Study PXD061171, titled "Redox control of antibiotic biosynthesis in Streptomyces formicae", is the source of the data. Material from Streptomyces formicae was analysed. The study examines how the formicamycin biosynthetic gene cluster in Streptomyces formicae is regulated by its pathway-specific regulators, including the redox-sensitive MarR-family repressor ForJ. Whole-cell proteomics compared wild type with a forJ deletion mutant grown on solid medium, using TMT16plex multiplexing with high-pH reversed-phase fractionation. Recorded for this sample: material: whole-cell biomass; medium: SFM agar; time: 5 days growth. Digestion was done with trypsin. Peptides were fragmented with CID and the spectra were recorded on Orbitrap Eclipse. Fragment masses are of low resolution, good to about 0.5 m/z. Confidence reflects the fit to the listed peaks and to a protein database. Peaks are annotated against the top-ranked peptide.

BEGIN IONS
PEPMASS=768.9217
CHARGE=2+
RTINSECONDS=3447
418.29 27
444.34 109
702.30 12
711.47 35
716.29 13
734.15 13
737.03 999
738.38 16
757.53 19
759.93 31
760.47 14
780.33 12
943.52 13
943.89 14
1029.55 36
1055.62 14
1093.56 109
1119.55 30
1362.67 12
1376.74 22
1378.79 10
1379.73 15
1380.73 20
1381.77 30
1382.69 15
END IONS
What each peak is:
b_7: 1093.56
y_4: 444.34
precursor-H2O++: 759.93
y_10: 1119.55
b_1: 418.29
First choice: (+304.21)-ISM(+15.99)QPTDGLVR
Certainty: likely
Neutral mass: 1535.829 Da